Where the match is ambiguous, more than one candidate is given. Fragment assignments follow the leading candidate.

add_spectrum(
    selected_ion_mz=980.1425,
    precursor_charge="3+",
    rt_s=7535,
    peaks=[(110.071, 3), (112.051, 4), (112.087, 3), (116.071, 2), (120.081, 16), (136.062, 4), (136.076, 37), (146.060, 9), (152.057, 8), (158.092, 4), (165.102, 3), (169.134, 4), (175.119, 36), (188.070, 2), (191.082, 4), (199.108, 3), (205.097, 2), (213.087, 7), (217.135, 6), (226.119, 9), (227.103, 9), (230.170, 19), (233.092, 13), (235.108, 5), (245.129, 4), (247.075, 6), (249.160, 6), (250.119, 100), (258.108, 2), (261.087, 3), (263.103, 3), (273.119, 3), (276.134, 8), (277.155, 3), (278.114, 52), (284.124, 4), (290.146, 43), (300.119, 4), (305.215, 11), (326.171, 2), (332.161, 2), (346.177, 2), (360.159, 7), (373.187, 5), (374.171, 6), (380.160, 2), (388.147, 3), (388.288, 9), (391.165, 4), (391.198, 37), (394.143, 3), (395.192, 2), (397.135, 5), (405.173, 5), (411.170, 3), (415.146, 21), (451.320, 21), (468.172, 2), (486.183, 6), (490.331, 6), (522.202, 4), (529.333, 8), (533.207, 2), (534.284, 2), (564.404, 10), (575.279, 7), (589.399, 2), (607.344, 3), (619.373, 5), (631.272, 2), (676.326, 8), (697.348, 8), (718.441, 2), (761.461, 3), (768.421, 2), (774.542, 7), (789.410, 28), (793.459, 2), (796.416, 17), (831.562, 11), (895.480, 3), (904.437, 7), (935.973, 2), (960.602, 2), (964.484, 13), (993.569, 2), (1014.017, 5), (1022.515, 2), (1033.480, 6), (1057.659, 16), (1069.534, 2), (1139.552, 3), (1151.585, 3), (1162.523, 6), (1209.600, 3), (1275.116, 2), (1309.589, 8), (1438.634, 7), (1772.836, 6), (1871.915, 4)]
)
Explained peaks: 250.119 a2, 278.114 b2, 290.146 y2, 136.076 immonium Y, 391.198 b3, 175.119 y1, 789.410 y7, 120.081 immonium F, 964.484 y14(2+), 305.215 intact tag, 676.326 y6, 1309.589 y11, 276.134 int. FQ, 575.279 y5, 904.437 y8, 360.159 int. IMD, 1438.634 y12, 247.075 int. MD, 374.171 b3-17, 249.160 int. YI-28, 1033.480 y9, 490.331 int. GK(tmtpro), 1162.523 y10, 619.373 int. GK(tmtpro)E, 373.187 b3-18, 1014.017 y15(2+), 235.108 int. DF-28, 405.173 y3, 158.092 y1-17, 522.202 int. MDFQ, 273.119 y2-17, 394.143 int. MDF, 277.155 int. YI, 261.087 b2-17, 112.087 immonium R-17, 388.147 y3-17, 1151.585 y17(2+), 263.103 int. DF, 718.441 int. VGK(tmtpro)E, 589.399 int. VGK(tmtpro), 935.973 y13(2+), 1069.534 y16-17(2+)
Match: NYIMDFQVGK(tmtpro)EFEEDLTGIDDR
Probability correct: 99%
Mods: a TMTpro tag on K10
Molecular formula: C123[13C]7H197N29[15N]2O44S
Theoretical neutral mass: 2937.4027 Da
Precursor error: +1.0 ppm
Matched intensity: 62%
Protein: Retinol-binding protein 1 (RBP1, P09455)
Position in protein: 60-81
Measured neutral mass: 2937.406 Da
Order not fixed by the main ion series: N1-Y2, M4-D5, F6-Q7, G18-I19

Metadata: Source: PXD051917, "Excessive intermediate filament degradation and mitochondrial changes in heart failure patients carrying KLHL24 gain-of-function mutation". Species: Homo sapiens. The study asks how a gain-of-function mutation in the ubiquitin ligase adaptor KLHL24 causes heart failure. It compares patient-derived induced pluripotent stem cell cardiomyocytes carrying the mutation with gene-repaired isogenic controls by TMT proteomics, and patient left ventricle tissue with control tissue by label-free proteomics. Proteolysis: trypsin. For these measurements the instrument was Orbitrap Exploris 480 and fragmentation was done by HCD.